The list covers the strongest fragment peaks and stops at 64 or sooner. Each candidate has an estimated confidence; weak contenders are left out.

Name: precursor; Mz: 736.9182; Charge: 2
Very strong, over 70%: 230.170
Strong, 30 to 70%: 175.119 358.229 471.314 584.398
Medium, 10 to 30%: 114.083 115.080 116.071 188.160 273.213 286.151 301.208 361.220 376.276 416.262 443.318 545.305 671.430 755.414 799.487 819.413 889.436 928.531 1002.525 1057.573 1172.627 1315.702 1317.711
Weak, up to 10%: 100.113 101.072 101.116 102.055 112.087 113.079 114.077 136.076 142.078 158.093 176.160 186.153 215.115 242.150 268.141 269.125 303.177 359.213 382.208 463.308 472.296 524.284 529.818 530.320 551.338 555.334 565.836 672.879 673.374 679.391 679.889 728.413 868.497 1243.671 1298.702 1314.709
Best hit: [TMT6plex]-AGILSQEELQR (high)
Modifications: a TMT 6/10/11-plex tag on the N-terminus; Elemental formula: C60[13C]4H110N17[15N]O21; Monoisotopic mass: 1471.8197 Da; Error: +1.4 ppm; Bonds covered: 10 of 10; Measured neutral mass: 1471.822 Da; Termini: one end was not made by the enzyme
Annotation: 101.072 = imm(Q), 102.055 = imm(E), 112.087 = imm(R-NH3), 158.093 = y1-NH3, 175.119 = y1, 230.170 = whole tag, 242.150 = LQ internal, 273.213 = a1, 286.151 = y2-NH3, 301.208 = b1, 303.177 = y2, 358.229 = b2, 416.262 = y3, 443.318 = a3, 471.314 = b3, 545.305 = y4, 584.398 = b4, 671.430 = b5, 799.487 = b6, 889.436 = y7, 928.531 = b7, 1002.525 = y8, 1057.573 = b8, 1172.627 = y10

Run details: Taxonomy: Mus musculus. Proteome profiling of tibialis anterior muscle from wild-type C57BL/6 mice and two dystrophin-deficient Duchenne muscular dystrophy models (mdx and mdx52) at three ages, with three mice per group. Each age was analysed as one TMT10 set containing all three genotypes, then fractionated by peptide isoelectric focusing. Proteins were cut into peptides with trypsin. Instrument and fragmentation method: Q Exactive, HCD.